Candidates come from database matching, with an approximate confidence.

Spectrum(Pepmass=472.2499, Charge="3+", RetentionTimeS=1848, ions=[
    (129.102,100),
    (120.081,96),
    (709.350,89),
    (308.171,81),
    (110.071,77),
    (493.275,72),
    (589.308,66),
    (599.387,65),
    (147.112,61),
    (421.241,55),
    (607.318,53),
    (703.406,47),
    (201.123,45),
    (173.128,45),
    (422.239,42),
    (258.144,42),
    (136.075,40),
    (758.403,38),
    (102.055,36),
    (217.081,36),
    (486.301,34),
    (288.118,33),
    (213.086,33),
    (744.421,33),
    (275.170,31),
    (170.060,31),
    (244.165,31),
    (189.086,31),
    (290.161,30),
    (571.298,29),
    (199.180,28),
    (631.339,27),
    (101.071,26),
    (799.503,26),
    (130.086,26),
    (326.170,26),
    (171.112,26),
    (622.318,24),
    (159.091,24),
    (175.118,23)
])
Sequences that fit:
1. GIHPTTVSEAFQK (0.99)
PTMs: none
Monoisotopic mass: 1413.7252 Da
Matched intensity: 66%
Bonds covered: 9 of 12
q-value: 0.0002
Order taken from the database: G1-I2, P4-T6
Explained peaks:
y1-H2O: 129.102
imm. F: 120.081
y6: 709.350
b3: 308.171
imm. H: 110.071
y4: 493.275
b6-H2O: 589.308
y1: 147.112
b6: 607.318
internal TV: 201.123
internal TV-CO: 173.128
y3: 422.239
y2-NH3: 258.144
imm. E: 102.055
internal SE: 217.081
internal SEA: 288.118
y2: 275.170
internal SE-CO: 189.086
b3-H2O: 290.161
imm. Q: 101.071
y1-NH3: 130.086
b2: 171.112
y5: 622.318

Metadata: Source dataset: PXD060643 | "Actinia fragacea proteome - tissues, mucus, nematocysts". The material is from Actinia fragacea. Conditions of this sample: material: nematocysts; extract: SDT buffer protein extract, trypsin digest. Digestion enzyme: trypsin. Run on Q Exactive HF.